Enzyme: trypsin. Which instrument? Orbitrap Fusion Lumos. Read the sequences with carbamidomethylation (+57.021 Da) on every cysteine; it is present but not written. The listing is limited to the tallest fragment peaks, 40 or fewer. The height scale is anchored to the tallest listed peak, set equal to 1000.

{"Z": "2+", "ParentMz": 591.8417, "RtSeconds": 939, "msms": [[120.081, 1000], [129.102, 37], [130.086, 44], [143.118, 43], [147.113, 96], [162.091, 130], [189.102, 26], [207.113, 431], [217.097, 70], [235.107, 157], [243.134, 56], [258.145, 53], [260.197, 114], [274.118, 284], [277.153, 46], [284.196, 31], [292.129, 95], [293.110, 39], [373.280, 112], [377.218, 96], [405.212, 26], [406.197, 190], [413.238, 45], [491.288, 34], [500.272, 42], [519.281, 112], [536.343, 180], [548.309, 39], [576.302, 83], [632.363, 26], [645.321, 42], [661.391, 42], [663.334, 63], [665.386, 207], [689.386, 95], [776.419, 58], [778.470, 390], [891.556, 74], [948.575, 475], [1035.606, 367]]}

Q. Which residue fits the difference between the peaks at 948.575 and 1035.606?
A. The gap comes to 87.031. The residue that fits is serine (S), residue mass 87.032.

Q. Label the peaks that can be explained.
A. {"147.113": "y1+", "260.197": "y2+", "373.280": "y3+", "536.343": "y4+", "665.386": "y5+", "778.470": "y6+", "891.556": "y7+", "948.575": "y8+", "1035.606": "y9+", "235.107": "b2+", "292.129": "b3+", "405.212": "b4+", "129.102": "y1-H2O+", "130.086": "y1-NH3+", "217.097": "b2-H2O+", "274.118": "b3-H2O+", "207.113": "a2+", "377.218": "a4+", "243.134": "int. LE", "258.145": "int. SGL", "277.153": "int. YL", "284.196": "int. GLL", "293.110": "int. EY", "406.197": "int. LEY", "413.238": "int. GLLE", "519.281": "int. LLEY", "120.081": "imm(F)"}

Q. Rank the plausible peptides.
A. FSGLLEYLIK, almost certain, 99%